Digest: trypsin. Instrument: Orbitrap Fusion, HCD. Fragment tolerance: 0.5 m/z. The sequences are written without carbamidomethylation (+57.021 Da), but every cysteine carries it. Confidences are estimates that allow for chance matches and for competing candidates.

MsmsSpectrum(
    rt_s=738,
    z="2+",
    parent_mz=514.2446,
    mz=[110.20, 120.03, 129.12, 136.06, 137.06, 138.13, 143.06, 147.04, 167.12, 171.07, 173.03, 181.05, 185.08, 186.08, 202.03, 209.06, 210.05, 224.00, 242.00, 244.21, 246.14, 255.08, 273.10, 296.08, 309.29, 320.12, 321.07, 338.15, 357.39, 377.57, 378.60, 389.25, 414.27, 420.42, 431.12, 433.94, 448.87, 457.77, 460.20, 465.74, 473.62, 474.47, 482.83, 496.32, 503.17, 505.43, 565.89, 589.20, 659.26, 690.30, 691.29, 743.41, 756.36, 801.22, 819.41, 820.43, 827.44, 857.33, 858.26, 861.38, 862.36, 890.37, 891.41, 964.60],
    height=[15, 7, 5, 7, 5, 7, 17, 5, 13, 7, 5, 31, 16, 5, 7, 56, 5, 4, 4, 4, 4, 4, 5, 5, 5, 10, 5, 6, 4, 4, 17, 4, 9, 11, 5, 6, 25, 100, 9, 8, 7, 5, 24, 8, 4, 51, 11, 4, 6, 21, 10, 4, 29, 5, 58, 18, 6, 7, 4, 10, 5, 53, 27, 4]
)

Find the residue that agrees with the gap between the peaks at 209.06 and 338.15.
The step is 129.09; glutamate (E) has residue mass 129.04 and matches it.

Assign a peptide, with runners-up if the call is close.
HAETEAFGR(+10.01)
Conf.: almost certain
Competing matches: none close

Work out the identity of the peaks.
185.08 y1+, 242.00 y2+, 389.25 y3+, 460.20 y4+, 589.20 y5+, 690.30 y6+, 819.41 y7+, 890.37 y8+, 209.06 b2+, 338.15 b3+, 167.12 y1-H2O+, 224.00 y2-H2O+, 320.12 b3-H2O+, 181.05 a2+, 505.43 precursor-H2O++, 120.03 F immonium, 691.29 y6+ M+1, 820.43 y7+ M+1, 891.41 y8+ M+1